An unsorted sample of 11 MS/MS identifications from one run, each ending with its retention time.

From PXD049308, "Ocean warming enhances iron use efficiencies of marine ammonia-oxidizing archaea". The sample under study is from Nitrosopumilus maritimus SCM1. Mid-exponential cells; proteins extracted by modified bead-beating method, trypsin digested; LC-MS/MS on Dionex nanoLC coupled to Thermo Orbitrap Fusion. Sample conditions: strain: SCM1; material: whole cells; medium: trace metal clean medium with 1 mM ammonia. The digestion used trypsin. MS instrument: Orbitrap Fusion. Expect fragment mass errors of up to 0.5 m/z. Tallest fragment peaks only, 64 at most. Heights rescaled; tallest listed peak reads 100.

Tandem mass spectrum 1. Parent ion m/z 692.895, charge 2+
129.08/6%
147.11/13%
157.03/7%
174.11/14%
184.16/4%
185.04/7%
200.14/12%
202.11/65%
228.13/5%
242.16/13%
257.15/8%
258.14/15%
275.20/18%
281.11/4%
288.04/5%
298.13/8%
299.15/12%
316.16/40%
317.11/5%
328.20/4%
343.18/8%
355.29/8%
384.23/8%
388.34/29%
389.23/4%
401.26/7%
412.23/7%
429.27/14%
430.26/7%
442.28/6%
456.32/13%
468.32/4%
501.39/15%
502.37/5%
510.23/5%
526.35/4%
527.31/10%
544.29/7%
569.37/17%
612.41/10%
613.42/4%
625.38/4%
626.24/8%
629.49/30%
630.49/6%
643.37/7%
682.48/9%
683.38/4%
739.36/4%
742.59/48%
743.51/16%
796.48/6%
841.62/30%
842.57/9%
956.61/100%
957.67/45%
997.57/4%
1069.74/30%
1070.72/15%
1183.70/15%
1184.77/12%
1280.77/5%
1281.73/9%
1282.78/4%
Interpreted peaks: 956.61 -> y8 | 202.11 -> b2 | 742.59 -> y6 | 957.67 -> y8+i | 316.16 -> b3 | 1069.74 -> y9 | 629.49 -> y5 | 841.62 -> y7 | 388.34 -> y3 | 275.20 -> y2 | 743.51 -> y6+i | 1183.70 -> y10 | 1070.72 -> y9+i | 501.39 -> y4 | 258.14 -> y2-NH3 | 174.11 -> a2 | 429.27 -> b4 | 147.11 -> y1 | 299.15 -> b3-NH3 | 1184.77 -> y10+i | 612.41 -> y5-NH3 | 527.31 -> b5-NH3 | 842.57 -> y7+i | 298.13 -> b3-H2O | 257.15 -> y2-H2O | 626.24 -> b6-NH3 | 401.26 -> a4 | 544.29 -> b5 | 185.04 -> b2-NH3 | 643.37 -> b6 | 412.23 -> b4-NH3 | 630.49 -> y5+i | 129.08 -> y1-H2O | 288.04 -> a3 | 502.37 -> y4+i | 184.16 -> b2-H2O | 739.36 -> b7-NH3 | 613.42 -> y5-NH3+i | 625.38 -> b6-H2O | 997.57 -> b9 | 389.23 -> y3+i
Assignment: NSNIDVIQIIQK (prob. 99%)
RT: 32.0 min

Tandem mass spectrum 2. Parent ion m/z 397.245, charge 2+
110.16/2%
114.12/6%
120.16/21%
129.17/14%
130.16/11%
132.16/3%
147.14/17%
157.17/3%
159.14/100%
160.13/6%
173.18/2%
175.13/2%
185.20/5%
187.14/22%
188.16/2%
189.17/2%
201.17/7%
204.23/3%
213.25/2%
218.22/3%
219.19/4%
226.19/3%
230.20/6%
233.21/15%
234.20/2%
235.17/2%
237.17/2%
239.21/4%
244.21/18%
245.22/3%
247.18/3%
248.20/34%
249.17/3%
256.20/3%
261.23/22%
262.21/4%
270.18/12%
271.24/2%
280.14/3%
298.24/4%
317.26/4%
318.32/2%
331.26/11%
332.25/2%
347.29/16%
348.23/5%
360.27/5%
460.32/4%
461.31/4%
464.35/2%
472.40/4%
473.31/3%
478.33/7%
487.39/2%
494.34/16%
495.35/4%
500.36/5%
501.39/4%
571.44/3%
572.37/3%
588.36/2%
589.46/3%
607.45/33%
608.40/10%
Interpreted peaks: 159.14 -> a2 | 248.20 -> y2 | 607.45 -> y5 | 187.14 -> b2 | 120.16 -> imm(F) | 147.14 -> y1 | 347.29 -> y3 | 494.34 -> y4 | 129.17 -> y1-H2O | 608.40 -> y5+i | 230.20 -> y2-H2O | 495.35 -> y4+i | 589.46 -> y5-H2O
Assignment: SVLFVTK (prob. 99%)
RT: 19.5 min

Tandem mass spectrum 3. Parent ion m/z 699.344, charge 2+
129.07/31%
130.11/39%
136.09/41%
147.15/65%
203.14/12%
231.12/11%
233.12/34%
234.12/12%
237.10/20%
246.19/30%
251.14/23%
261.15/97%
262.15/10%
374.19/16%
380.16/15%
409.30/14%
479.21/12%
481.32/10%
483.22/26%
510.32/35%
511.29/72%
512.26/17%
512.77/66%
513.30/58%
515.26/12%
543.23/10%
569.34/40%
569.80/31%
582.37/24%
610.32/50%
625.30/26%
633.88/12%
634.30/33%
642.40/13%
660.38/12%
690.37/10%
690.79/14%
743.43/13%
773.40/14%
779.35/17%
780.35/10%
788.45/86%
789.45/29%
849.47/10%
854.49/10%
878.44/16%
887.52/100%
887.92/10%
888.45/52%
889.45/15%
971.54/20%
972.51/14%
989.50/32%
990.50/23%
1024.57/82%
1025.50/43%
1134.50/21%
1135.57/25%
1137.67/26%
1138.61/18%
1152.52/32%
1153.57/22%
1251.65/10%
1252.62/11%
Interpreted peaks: 887.52 -> y7 | 261.15 -> b2 | 788.45 -> y6 | 1024.57 -> y8 | 511.29 -> b4 | 512.77 -> y8^2 | 147.15 -> y1 | 610.32 -> b5 | 1025.50 -> y8+i | 136.09 -> imm(Y) | 569.34 -> y9^2 | 130.11 -> y1-NH3 | 510.32 -> y4 | 233.12 -> a2 | 634.30 -> y10^2 | 989.50 -> b8 | 1152.52 -> b9 | 129.07 -> y1-H2O | 246.19 -> y2 | 789.45 -> y6+i | 625.30 -> y5 | 1137.67 -> y9 | 483.22 -> a4 | 582.37 -> a5 | 990.50 -> b8+i | 1153.57 -> b9+i | 1134.50 -> b9-H2O | 971.54 -> b8-H2O | 1138.61 -> y9+i | 512.26 -> b4+i | 374.19 -> b3 | 972.51 -> b8-H2O+i | 409.30 -> y3 | 773.40 -> b6 | 1251.65 -> b10 | 690.37 -> precursor-H2O^2
Assignment: MEIHVYDTYVK (prob. 99%)
RT: 23.3 min

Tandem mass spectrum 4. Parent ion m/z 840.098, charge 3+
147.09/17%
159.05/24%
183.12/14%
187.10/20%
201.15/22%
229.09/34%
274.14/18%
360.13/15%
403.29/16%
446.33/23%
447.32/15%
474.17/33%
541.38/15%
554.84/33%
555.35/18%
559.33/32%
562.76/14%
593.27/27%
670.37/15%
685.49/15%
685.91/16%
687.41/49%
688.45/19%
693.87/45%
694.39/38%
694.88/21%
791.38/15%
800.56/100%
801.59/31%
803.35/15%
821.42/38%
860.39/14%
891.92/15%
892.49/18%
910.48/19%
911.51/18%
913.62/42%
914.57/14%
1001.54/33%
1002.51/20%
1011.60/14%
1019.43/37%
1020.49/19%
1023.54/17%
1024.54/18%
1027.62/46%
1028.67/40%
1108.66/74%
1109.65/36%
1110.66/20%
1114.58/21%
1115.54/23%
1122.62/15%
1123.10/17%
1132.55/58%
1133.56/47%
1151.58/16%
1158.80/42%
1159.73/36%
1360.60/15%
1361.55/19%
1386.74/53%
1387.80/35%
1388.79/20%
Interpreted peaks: 800.56 -> y7 | 1132.55 -> b10 | 1386.74 -> y12 | 687.41 -> y6 | 1133.56 -> b10+i | 1027.62 -> y9 | 693.87 -> y12^2 | 1158.80 -> y10 | 913.62 -> y8 | 821.42 -> b7 | 1019.43 -> b9 | 1159.73 -> y10+i | 1387.80 -> y12+i | 559.33 -> y5 | 801.59 -> y7+i | 446.33 -> y4 | 1114.58 -> b10-H2O | 688.45 -> y6+i | 1020.49 -> b9+i | 147.09 -> y1 | 403.29 -> a4 | 541.38 -> y5-H2O | 1360.60 -> b12 | 670.37 -> y6-NH3 | 803.35 -> b7-H2O or b14^2 | 860.39 -> b15^2 | 914.57 -> y8+i
Assignment: GPIYC[Carbamidomethyl]TEPTLPMMNLIQLDAIK (prob. 99%)
RT: 55.2 min

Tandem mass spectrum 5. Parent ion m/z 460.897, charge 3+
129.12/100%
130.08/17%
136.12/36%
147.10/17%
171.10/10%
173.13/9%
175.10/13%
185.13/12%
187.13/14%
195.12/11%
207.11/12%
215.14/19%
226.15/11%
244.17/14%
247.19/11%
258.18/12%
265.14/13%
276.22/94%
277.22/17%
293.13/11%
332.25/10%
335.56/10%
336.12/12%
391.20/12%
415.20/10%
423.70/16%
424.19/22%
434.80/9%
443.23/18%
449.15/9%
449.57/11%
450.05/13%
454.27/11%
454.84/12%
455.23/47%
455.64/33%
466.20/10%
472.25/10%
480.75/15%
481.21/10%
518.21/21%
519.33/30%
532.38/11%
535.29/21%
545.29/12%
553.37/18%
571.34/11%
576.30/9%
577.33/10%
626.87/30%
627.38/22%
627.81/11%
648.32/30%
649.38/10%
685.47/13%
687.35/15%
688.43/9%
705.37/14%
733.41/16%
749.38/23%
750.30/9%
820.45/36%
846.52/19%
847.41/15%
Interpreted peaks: 276.22 -> y2 | 455.23 -> precursor-H2O^3 | 136.12 -> imm(Y) | 648.32 -> y5 | 626.87 -> y10^2 | 519.33 -> y4 | 749.38 -> y6 | 535.29 -> b4 | 846.52 -> y7 | 553.37 -> b9^2 | 733.41 -> b6 | 480.75 -> y8^2 | 175.10 -> y1 | 545.29 -> y9^2 | 258.18 -> y2-H2O | 391.20 -> y3 | 649.38 -> y5+i | 750.30 -> y6+i
Assignment: KYENPTEKDTR (prob. 99%)
RT: 4.7 min

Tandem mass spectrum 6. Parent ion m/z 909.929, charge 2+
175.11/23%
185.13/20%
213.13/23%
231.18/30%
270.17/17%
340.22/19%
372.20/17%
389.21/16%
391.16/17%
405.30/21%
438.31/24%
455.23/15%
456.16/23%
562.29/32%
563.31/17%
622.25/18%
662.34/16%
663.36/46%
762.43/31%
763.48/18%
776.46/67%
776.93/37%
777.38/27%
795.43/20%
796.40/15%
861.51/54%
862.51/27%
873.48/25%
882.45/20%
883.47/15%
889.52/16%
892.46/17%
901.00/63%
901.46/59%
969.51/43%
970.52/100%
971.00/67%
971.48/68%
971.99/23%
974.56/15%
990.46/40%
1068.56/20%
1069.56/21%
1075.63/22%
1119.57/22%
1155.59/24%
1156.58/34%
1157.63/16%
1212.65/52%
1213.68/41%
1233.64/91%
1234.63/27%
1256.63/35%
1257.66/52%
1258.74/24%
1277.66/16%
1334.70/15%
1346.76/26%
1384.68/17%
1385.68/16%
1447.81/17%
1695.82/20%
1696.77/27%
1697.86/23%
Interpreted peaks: 1233.64 -> y10 | 776.46 -> y6 | 901.00 -> precursor-H2O^2 | 990.46 -> y8 | 1234.63 -> y10+i | 1346.76 -> y11 | 175.11 -> y1 | 456.16 -> b4-NH3 | 1119.57 -> y9 | 405.30 -> y3 | 372.20 -> b3 | 1447.81 -> y12 | 889.52 -> y7 | 662.34 -> y5 | 455.23 -> b4-H2O
Assignment: QNETINETINQETER (prob. 99%)
RT: 16.5 min

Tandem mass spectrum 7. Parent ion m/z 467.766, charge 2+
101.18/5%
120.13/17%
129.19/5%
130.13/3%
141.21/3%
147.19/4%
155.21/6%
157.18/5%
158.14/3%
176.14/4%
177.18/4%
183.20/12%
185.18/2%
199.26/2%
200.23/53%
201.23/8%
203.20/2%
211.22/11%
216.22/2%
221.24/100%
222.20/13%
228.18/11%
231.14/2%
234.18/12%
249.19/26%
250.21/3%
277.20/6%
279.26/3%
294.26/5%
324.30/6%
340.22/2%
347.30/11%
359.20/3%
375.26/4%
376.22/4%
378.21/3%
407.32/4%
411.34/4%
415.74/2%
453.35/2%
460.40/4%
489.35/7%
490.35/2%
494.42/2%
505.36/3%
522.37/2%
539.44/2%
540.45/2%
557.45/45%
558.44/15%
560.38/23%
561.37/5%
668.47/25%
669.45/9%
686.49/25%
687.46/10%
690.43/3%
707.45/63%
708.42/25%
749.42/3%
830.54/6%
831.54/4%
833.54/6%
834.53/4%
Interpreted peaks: 221.24 -> a2 | 557.45 -> y5 | 249.19 -> b2 | 686.49 -> y6 | 668.47 -> y6-H2O | 560.38 -> a5 | 120.13 -> imm(F) | 558.44 -> y5+i | 234.18 -> y2 | 347.30 -> y3 | 687.46 -> y6+i | 833.54 -> y7 | 129.19 -> y1-H2O | 147.19 -> y1 | 834.53 -> y7+i | 460.40 -> y4 | 279.26 -> y5^2 | 378.21 -> b3 | 540.45 -> y5-NH3 | 231.14 -> b2-H2O | 539.44 -> y5-H2O | 216.22 -> y2-H2O
Assignment: TFEPLLSK (prob. 99%)
RT: 22.5 min

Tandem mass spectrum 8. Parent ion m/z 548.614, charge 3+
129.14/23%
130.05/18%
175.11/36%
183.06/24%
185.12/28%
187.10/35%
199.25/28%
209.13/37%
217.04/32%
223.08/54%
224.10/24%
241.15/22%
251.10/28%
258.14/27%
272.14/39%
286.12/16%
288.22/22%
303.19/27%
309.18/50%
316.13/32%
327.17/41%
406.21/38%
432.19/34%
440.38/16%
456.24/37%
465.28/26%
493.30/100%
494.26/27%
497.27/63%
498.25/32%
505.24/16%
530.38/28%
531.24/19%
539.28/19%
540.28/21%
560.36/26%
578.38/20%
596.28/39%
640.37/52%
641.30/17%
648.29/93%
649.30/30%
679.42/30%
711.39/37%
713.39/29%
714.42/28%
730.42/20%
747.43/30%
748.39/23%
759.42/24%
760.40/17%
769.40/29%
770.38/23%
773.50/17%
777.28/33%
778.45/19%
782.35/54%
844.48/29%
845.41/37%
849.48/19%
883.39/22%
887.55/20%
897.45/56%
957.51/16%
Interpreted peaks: 648.29 -> y5 | 209.13 -> b2-H2O | 175.11 -> y1 | 432.19 -> y3 | 777.28 -> y6 | 649.30 -> y5+i | 679.42 -> b6 | 199.25 -> a2 | 303.19 -> y2 | 465.28 -> b4 | 560.36 -> b5-H2O | 540.28 -> b10-H2O^2 | 578.38 -> b5 | 778.45 -> y6+i | 849.48 -> b8-H2O | 286.12 -> y2-NH3
Assignment: IIHTITSTETDEQR (prob. 99%)
RT: 8.4 min

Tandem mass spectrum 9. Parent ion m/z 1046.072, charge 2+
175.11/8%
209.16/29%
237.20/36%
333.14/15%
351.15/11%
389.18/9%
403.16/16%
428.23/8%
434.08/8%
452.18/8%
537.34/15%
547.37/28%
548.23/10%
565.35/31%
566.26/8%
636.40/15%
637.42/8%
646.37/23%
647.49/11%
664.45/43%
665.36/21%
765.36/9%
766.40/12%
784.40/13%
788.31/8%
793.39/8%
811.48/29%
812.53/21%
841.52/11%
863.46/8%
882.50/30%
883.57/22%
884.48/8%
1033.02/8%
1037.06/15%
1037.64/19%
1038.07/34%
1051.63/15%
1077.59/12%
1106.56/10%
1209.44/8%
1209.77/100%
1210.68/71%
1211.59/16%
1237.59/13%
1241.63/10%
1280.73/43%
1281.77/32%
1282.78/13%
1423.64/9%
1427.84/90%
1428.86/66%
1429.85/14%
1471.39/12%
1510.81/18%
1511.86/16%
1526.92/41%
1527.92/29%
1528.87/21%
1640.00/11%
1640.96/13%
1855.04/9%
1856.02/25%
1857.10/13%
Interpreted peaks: 1209.77 -> y11 | 1427.84 -> y13 | 1210.68 -> y11+i | 1428.86 -> y13+i | 1280.73 -> y12 | 664.45 -> b6 | 1526.92 -> y14 | 237.20 -> b2 | 1281.77 -> y12+i | 565.35 -> b5 | 882.50 -> b8 or y8 | 209.16 -> a2 | 811.48 -> b7 or y7 | 1527.92 -> y14+i | 547.37 -> b5-H2O | 646.37 -> b6-H2O | 665.36 -> b6+i | 537.34 -> a5 | 636.40 -> a6 | 333.14 -> b3-H2O | 1037.06 -> precursor-H2O^2 | 1640.96 -> y15+i | 1640.00 -> y15 | 351.15 -> b3 | 548.23 -> b5-H2O+i | 1855.04 -> y17 | 793.39 -> b7-H2O or y7-H2O | 175.11 -> y1 | 566.26 -> b5+i | 434.08 -> b4-H2O | 452.18 -> b4
Assignment: HVNTLVFAPETAAINQPIR (prob. 99%)
RT: 31.7 min

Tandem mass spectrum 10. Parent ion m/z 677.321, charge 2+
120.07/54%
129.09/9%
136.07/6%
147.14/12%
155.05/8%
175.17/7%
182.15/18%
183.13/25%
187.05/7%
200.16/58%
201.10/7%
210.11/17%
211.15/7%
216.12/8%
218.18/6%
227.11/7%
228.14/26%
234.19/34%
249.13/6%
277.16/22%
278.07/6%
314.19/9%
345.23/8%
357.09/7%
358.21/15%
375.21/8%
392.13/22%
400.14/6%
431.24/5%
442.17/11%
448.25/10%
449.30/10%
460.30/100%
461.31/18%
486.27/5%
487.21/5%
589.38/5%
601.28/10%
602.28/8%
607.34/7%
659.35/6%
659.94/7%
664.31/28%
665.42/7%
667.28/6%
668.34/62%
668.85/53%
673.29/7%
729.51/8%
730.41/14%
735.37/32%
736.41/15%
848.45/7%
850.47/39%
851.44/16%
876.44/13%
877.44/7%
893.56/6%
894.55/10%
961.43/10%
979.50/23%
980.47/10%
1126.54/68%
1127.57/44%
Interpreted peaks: 460.30 -> y4 | 1126.54 -> y10 | 668.34 -> precursor-H2O^2 | 200.16 -> a2 | 120.07 -> imm(F) | 1127.57 -> y10+i | 850.47 -> y8 | 234.19 -> y2 | 735.37 -> y7 | 664.31 -> y6 | 228.14 -> b2 | 979.50 -> y9 | 461.31 -> y4+i | 210.11 -> b2-H2O | 851.44 -> y8+i | 358.21 -> b3-NH3 | 736.41 -> y7+i | 730.41 -> b7-NH3 | 876.44 -> b8-H2O | 147.14 -> y1 | 442.17 -> y4-H2O | 961.43 -> y9-H2O | 980.47 -> y9+i | 894.55 -> b8 | 601.28 -> b5-H2O | 129.09 -> y1-H2O | 375.21 -> b3 | 216.12 -> y2-H2O | 345.23 -> y3-H2O | 607.34 -> y5 | 357.09 -> b3-H2O | 665.42 -> y6+i | 673.29 -> b6-NH3 | 486.27 -> b4-H2O | 589.38 -> y5-H2O
Assignment: QVFEDAGFPESK (prob. 99%)
RT: 22.2 min

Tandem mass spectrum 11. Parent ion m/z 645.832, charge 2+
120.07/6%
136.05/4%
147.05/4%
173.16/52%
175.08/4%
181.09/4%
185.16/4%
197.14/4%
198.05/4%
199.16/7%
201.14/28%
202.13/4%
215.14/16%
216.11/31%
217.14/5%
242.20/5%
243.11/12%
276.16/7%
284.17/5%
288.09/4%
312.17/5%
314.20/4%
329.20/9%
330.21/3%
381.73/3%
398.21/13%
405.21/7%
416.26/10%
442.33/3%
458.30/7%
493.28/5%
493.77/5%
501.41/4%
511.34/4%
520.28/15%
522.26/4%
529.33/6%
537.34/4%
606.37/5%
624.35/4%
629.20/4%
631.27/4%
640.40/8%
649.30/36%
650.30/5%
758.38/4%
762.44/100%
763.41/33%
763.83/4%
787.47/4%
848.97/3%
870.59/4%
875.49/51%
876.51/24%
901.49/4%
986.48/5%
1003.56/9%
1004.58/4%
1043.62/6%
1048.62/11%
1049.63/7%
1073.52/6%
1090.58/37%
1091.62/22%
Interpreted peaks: 762.44 -> y6 | 173.16 -> a2 | 875.49 -> y7 | 1090.58 -> y9 | 649.30 -> y5 | 763.41 -> y6+i | 201.14 -> b2 | 876.51 -> y7+i | 1091.62 -> y9+i | 520.28 -> y4 | 398.21 -> b4-H2O | 416.26 -> b4 | 1003.56 -> y8 | 276.16 -> y2 | 405.21 -> y3 | 529.33 -> b5 | 1073.52 -> y9-NH3 | 986.48 -> y8-NH3 | 650.30 -> y5+i | 175.08 -> y1 | 1004.58 -> y8+i | 288.09 -> b3 | 511.34 -> b5-H2O | 624.35 -> b6-H2O | 631.27 -> y5-H2O | 381.73 -> y6^2
Assignment: SLSQIIEDETR (prob. 99%)
RT: 30.4 min